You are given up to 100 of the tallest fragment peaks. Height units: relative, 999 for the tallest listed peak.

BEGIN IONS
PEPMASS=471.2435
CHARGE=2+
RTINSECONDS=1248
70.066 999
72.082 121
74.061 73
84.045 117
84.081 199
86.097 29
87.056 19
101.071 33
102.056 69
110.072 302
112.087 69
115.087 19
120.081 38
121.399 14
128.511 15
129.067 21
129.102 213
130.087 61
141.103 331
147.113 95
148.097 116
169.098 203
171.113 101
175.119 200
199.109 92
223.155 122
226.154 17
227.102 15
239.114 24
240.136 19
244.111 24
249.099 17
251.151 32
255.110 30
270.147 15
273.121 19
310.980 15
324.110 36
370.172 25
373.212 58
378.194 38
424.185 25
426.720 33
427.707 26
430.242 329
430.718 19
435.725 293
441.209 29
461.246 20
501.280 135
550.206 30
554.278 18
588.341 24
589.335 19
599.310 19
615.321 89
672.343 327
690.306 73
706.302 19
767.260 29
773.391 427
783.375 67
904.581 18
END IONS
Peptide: APTGNAPASR
Confidence: 99%
Next best: none in contention
Mods: none
Matched intensity: 64%
Backbone bonds with an ion: 7 of 9
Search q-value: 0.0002
Protein match: Polyadenylate-binding protein (Pabpc4, Q6PHQ9)
Position in protein: 466-475
Taxon: Mus musculus
Peptide ends: one end was not made by the enzyme
Matched peaks:
imm. P	70.07
imm. T	74.06
imm. N	87.06
imm. R-NH3	112.09
a2	141.10
b2	169.10
int PT-CO	171.11
y1	175.12
int PT	199.11
int APA	240.14
int TGN-H2O	255.11
b3	270.15
int TGN	273.12
int PTGN	370.17
y8-H2O++	378.19
b5-NH3	424.19
y9-H2O++	426.72
y4	430.24
y9++	435.73
b5	441.21
y5	501.28
y6	615.32
y7	672.34
y8	773.39

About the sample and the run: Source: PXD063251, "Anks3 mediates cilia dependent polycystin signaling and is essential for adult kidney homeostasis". The sample originates from Mus musculus. The study asks how Anks3 mediates cilia-dependent polycystin signaling in the kidney. Anks3 was immunoprecipitated from primary kidney cell cultures of an inducible Pkd1 conditional mouse line, with (Pkd1 knockout) or without (wild type) in vitro doxycycline induction, three mice each. The Anks3 interactors and phosphorylation changes were compared by label-free proteomics. Experimental condition: strain: Pkd1 flox/flox; Pax8rtTA; TetOCre; material: primary kidney cell culture; extract: anti-Anks3 immunoprecipitate, 75 kDa gel band. Protease used: trypsin. MS instrument: Q Exactive Plus.